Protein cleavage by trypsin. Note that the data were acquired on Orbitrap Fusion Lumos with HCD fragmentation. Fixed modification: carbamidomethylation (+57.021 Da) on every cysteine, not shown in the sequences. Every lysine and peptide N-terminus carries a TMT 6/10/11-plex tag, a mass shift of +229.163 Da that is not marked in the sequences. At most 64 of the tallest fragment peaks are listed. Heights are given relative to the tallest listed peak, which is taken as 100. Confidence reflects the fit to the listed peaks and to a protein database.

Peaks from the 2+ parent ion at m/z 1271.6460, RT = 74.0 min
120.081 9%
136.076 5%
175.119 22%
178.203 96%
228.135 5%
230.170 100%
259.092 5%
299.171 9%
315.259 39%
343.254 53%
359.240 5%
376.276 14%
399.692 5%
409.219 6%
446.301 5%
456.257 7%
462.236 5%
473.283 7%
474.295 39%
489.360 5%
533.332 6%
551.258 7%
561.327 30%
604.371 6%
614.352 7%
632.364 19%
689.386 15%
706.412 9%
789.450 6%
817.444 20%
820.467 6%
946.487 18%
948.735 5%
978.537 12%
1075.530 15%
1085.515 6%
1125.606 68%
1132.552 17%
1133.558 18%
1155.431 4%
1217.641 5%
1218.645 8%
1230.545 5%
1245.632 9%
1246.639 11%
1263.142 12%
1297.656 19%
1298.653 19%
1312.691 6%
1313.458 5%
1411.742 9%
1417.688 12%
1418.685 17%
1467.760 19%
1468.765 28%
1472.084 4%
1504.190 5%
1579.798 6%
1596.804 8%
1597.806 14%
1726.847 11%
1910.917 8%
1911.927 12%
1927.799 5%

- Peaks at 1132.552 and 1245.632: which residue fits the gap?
  The gap equals 113.080 and corresponds to leucine or isoleucine (L/I), which has a residue mass of 113.084.

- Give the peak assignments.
  - y1 +R, 175.12
- y3 +AL, 359.24
- y4 +N, 473.28
- y7 +YAL, 820.47
- y9 +GT, 978.54
- y10 +F, 1125.61
- y12 +GD, 1297.66
- y14 +GI, 1467.76
- y15 +E, 1596.80
- y18 +GQE, 1910.92
- b1 +I, 343.25
- b2 +M, 474.30
- b3 +S, 561.33
- b4 +A, 632.36
- b5 +G, 689.39
- b6 +Q, 817.44
- b7 +E, 946.49
- b8 +E, 1075.53
- b9 +G, 1132.55
- b10 +I, 1245.63
- b12 +GD, 1417.69
- y4-NH3, 456.26
- b4-H2O, 614.35
- a1, 315.26
- a2, 446.30
- a3, 533.33
- a4, 604.37
- a6, 789.45
- a10, 1217.64
- precursor-NH3++, 1263.14
- int LN, 228.14
- int EE, 259.09
- int ALN, 299.17
- int YALN, 462.24
- imm F, 120.08
- imm Y, 136.08
- cleaved tag, 230.17
- b9 isotope, 1133.56
- b10 isotope, 1246.64
- y12 isotope, 1298.65
- b12 isotope, 1418.69
- y14 isotope, 1468.77
- y15 isotope, 1597.81
- y18 isotope, 1911.93

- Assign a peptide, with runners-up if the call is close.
  IMSAGQEEGIGDFGTYALNALR
Assignment confidence: very high